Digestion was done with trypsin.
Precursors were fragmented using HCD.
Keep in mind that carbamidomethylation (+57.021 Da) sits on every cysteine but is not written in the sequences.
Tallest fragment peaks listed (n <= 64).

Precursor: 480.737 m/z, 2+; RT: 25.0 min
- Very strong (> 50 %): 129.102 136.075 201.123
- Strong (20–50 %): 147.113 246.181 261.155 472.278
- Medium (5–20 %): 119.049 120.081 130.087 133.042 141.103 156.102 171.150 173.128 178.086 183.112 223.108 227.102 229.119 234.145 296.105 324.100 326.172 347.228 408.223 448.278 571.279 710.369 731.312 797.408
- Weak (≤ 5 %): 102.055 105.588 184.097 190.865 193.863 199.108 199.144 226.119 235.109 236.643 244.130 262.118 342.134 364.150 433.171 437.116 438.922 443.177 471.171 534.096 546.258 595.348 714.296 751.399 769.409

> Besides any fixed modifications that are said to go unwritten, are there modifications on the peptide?
None.

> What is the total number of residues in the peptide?
Length: 8 residues.

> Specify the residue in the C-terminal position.
K, lysine.

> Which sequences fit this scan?
YSDFTLSK
Chance of being right: 99%
Close rivals: none close

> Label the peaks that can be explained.
immonium F = 120.081, y1-H2O = 129.102, y1-NH3 = 130.087, immonium Y = 136.075, y1 = 147.113, a2 = 223.108, y2 = 234.145, y3 = 347.228, int(DFT) = 364.150, y4 = 448.278, y5 = 595.348, y6 = 710.369, y7 = 797.408

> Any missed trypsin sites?
No.

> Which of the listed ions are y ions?
y1, y2, y3, y4, y5, y6 and y7.

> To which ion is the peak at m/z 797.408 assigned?
The ion y7 gives the peak at m/z 797.408; it corresponds to the last 7 residues (SDFTLSK), charge 1+.